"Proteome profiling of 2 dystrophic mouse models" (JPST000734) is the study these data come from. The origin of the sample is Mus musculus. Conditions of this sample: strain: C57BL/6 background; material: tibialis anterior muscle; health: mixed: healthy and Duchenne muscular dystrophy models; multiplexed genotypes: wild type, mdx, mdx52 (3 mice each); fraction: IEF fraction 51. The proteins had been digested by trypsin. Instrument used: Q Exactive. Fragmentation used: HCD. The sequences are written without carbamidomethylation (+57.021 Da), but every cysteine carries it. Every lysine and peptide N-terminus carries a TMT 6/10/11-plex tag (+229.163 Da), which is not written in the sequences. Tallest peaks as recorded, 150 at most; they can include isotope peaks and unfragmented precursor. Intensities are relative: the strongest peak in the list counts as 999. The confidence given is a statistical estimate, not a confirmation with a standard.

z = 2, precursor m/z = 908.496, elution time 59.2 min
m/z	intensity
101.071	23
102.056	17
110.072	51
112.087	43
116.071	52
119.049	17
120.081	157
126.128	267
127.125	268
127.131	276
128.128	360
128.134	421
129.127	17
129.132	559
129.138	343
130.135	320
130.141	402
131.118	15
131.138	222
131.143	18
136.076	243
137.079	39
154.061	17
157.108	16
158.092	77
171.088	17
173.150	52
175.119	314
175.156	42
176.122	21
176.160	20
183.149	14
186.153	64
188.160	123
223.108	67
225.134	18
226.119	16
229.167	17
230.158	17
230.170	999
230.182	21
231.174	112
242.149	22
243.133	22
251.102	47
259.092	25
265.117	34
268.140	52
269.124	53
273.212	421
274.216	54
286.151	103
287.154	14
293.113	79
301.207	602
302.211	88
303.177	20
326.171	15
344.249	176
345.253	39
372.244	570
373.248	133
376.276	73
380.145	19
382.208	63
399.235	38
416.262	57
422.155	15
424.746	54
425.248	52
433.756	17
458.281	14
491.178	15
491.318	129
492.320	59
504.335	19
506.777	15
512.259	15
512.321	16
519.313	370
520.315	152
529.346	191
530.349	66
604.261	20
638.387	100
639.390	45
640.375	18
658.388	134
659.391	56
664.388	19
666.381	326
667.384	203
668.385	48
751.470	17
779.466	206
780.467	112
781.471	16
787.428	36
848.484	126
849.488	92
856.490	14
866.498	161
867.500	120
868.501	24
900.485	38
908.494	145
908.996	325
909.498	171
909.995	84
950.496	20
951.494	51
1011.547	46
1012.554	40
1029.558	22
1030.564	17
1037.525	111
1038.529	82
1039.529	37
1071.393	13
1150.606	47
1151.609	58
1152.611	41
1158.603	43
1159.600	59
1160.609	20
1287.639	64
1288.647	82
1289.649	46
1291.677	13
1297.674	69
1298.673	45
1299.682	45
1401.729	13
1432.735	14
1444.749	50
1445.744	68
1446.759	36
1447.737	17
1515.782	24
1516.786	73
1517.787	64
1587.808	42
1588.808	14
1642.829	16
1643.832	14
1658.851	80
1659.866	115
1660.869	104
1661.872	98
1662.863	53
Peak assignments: 230.17 is cleaved tag, 301.21 is b1, 372.24 is b2, 129.13 is tag reporter, 128.13 is tag reporter, 273.21 is a1, 130.14 is tag reporter, 519.31 is b3, 128.13 is tag reporter, 129.14 is tag reporter, 666.38 is b4, 130.14 is tag reporter, 175.12 is y1, 127.13 is tag reporter, 127.13 is tag reporter, 126.13 is tag reporter, 136.08 is imm. Y, 131.14 is tag reporter, 779.47 is b5, 667.38 is b4 13C, 529.35 is y4, 344.25 is a2, 866.50 is b6, 120.08 is imm. F, 520.32 is b3 13C, 908.49 is parent 2+, 658.39 is y5, 373.25 is b2 13C, 491.32 is a3, 848.48 is b6-H2O, 867.50 is b6 13C, 231.17 is cleaved tag 13C, 780.47 is b5 13C, 1037.53 is y8, 286.15 is y2-NH3, 638.39 is a4, 849.49 is b6-H2O 13C, 302.21 is b1 13C, 1288.65 is b9 13C, 1038.53 is y8 13C, 293.11 is int YE, 158.09 is y1-NH3, 1297.67 is y10, 1445.74 is y11 13C, 223.11 is int SY-CO, 530.35 is y4 13C, 1287.64 is b9, 1159.60 is b8 13C, 492.32 is a3 13C, 1151.61 is y9 13C, 416.26 is y3, 659.39 is y5 13C, 274.22 is a1 13C, 1444.75 is y11, 668.39 is b4 13C2, 1150.61 is y9, 251.10 is int SY, 1011.55 is b7-H2O, 1289.65 is b9 13C2, 1298.67 is y10 13C, 639.39 is a4 13C, 1299.68 is y10 13C2, 1158.60 is b8, 112.09 is imm. R-NH3, 1152.61 is y9 13C2, 1012.55 is b7-H2O 13C, 137.08 is imm. Y 13C, 345.25 is a2 13C, 399.24 is y3-NH3, 1039.53 is y8 13C2, 787.43 is y6, 1446.76 is y11 13C2, 265.12 is int YE-CO, 259.09 is int EE, 1515.78 is y12, 868.50 is b6 13C2, 101.07 is imm. Q, 1029.56 is b7, 242.15 is int LQ, 243.13 is int EL, 176.12 is y1 13C, 303.18 is y2, 950.50 is y7, 1160.61 is b8 13C2, 380.15 is int SYE, 131.14 is tag reporter, 640.38 is y5-H2O, 751.47 is a5, 129.13 is tag reporter, 1030.56 is b7 13C, 102.06 is imm. E, 157.11 is y1-H2O, 512.32 is y4-NH3, 781.47 is b5 13C2, 422.16 is int YEE, 287.15 is y2-NH3 13C
What it could be:
1) AAFFLSYEELLQR (0.99)
Theoretical neutral mass: 1814.9770 Da; Bond coverage: 12 of 12; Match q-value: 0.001; Precursor neutral mass: 1814.977 Da; Order not fixed by the main ion series: none